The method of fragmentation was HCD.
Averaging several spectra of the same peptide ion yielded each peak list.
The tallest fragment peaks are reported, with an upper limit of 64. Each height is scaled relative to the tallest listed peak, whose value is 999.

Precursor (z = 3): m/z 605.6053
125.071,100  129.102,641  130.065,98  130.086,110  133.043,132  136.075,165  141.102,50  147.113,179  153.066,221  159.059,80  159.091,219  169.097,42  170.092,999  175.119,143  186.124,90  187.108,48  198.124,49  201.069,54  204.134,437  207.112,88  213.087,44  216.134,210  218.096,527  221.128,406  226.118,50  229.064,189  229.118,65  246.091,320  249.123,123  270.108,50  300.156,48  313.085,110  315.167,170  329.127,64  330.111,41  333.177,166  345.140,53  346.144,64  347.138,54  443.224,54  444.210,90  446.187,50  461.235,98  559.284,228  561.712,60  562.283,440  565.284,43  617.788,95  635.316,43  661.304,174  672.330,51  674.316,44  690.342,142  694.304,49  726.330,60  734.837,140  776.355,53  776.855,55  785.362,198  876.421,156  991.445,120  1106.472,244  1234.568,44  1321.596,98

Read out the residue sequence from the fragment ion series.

For precursor m/z 605.6053 and charge 3+: neutral mass 1813.794 Da.

Series: y; read from: C-terminus; start: water plus a proton (19.018):
y1 147.113: +128.095 = K
y2 204.134: +57.021 = G
y3 333.177: +129.043 = E
y4 461.235: +128.058 = Q
y5 562.283: +101.048 = T
y6 690.342: +128.059 = Q
y7 876.421: +186.079 = W
y8 991.445: +115.024 = D
y9 1106.472: +115.027 = D
y10 1234.568: +128.096 = K
y11 1321.596: +87.028 = S
From the final y ion to the whole peptide (MH+): 493.21 = unidentified residues

The b series goes from the N-terminus, and its starting value is a proton (1.007):
b2 246.091: +245.084 = a mass that would fit M + N
b3 347.138: +101.047 = T

Between the cleavages of b 347.138 and y 1321.596, by the precursor mass: 147.07 = F

What the steps support is [245.084 Da]TFSKDDWQTQEGK; they leave the rest open.

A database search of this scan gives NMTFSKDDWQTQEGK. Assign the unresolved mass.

NM accounts for the 245.084 gap (calc. 245.083).
The peptide's calculated mass is 1813.794 Da.

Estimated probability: 99%
Interpreted peaks: 129.102 = y1-H2O, 130.086 = y1-NH3, 147.113 = y1, 159.091 = Imm-W, 186.124 = y2-H2O, 187.108 = y2-NH3, 198.124 = int SK-H2O, 204.134 = y2, 216.134 = int SK, 218.096 = a2, 221.128 = int TF-CO, 229.064 = b2-NH3, 246.091 = b2, 249.123 = int TF, 315.167 = y3-H2O, 329.127 = b3-H2O, 330.111 = b3-NH3, 333.177 = y3, 347.138 = b3, 443.224 = y4-H2O, 444.210 = y4-NH3, 446.187 = int SKDD, 461.235 = y4, 562.283 = y5, 617.788 = y10²⁺, 661.304 = y11²⁺, 672.330 = y6-H2O, 690.342 = y6, 726.330 = y12-NH3²⁺, 734.837 = y12²⁺, 776.355 = y13-H2O²⁺, 776.855 = y13-NH3²⁺, 785.362 = y13²⁺, 876.421 = y7, 991.445 = y8, 1106.472 = y9, 1234.568 = y10, 1321.596 = y11